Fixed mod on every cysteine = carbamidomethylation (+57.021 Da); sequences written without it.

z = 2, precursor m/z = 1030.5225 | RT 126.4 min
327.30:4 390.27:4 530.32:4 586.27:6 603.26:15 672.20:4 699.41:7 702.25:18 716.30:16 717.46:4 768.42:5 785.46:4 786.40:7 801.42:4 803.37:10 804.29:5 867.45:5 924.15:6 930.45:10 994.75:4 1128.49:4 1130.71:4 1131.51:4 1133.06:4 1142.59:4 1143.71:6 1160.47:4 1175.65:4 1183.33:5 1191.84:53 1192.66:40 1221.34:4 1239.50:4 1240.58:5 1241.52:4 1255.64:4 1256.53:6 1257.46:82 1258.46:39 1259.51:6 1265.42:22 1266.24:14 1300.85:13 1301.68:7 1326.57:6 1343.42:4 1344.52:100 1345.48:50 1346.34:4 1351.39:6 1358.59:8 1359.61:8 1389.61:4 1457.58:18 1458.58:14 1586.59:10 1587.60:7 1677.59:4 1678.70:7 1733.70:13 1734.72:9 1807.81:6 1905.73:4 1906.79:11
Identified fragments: 702.25 = y6, 801.42 = y7 +V, 930.45 = y8 +E, 1160.47 = y10 +TE, 1257.46 = y11 +P, 1344.52 = y12 +S, 1457.58 = y13 +I, 1586.59 = y14 +E, 1733.70 = y15 +F, 867.45 = y15^2, 603.26 = b5, 716.30 = b6 +I, 803.37 = b7 +S, 1259.51 = b11, 1358.59 = b12 +V, 1677.59 = b15 +GDF, 1905.73 = b17 +EV, 1142.59 = y10-H2O, 1239.50 = y11-H2O, 1240.58 = y11-NH3, 1326.57 = y12-H2O, 586.27 = b5-NH3, 699.41 = b6-NH3, 786.40 = b7-NH3, 717.46 = b6 13C, 804.29 = b7 13C, 1258.46 = y11 13C, 1345.48 = y12 13C, 1359.61 = b12 13C, 1458.58 = y13 13C, 1587.60 = y14 13C, 1734.72 = y15 13C
Matches:
- NVIFEISPTEEVGDFEVK[Label:13C(6)15N(2)] | near certain, 99%
PTMs: a heavy SILAC label on K18 | Formula: C87[13C]6H142N18[15N]2O32 | Precursor mass error: +3.1 ppm | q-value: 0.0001 | Measured neutral mass: 2059.030 Da | Residues whose order the peaks leave open: N1-I3, T9-E10, G13-F15, E16-V17

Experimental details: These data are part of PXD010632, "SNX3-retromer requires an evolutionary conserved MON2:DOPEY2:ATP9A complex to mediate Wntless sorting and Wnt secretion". Derived from Homo sapiens. Experimental condition: strain: RPE-1; material: cell lysate; extract: GFP nanotrap immunoprecipitation; silac channels: GFP (light), GFP-SNX3 (medium), GFP-SNX12 (heavy). Protease for the digest: trypsin. Mass spectrometer: LTQ Orbitrap Velos. Fragmentation method: CID. The fragment scans are low resolution (about ±0.5 m/z).